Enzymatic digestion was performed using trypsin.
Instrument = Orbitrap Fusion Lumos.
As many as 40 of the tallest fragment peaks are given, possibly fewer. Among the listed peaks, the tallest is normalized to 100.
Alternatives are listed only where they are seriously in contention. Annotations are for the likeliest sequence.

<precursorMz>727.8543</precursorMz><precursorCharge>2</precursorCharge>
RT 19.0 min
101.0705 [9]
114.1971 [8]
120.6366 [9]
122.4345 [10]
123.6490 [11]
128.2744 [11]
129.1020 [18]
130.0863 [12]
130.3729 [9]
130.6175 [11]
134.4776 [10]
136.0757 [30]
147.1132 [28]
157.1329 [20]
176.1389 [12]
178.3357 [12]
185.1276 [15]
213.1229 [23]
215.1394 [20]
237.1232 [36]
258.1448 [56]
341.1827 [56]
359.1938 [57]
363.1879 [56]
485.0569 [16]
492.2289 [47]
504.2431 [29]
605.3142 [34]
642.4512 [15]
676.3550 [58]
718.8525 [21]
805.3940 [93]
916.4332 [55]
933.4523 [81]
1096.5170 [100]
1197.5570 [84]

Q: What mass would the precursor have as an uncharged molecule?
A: The neutral mass is 1453.694 Da, from (m/z − 1.00728) × 2.

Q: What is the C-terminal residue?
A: It is lysine (K).

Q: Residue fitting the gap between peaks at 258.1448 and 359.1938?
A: A difference of 101.0490 is observed; it matches threonine (T), residue mass 101.0477.

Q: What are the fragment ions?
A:
y1 +K	147.1132
y3 +SE	363.1879
y4 +E	492.2289
y5 +L	605.3142
y6 +A	676.3550
y7 +E	805.3940
y8 +Q	933.4523
y9 +Y	1096.5170
y10 +T	1197.5570
b3 +SGL	258.1448
b4 +T	359.1938
y1-H2O	129.1020
y1-NH3	130.0863
y8-NH3	916.4332
b4-H2O	341.1827
b5-H2O	504.2431
precursor-H2O++	718.8525
internal-AL-CO	157.1329
internal-AL	185.1276
internal-LT	215.1394
immonium Q	101.0705
immonium Y	136.0757

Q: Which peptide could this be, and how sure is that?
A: SGLTYQEALESEK
Match probability: 99%
Not ruled out: none close

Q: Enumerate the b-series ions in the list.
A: b3 and b4.

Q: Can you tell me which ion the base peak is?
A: At m/z 1096.5170 the ion is y9, which denotes the last 9 residues (YQEALESEK), charge 1+.

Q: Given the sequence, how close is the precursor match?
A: The error is +0.3 ppm, given a calculated m/z of 727.8541.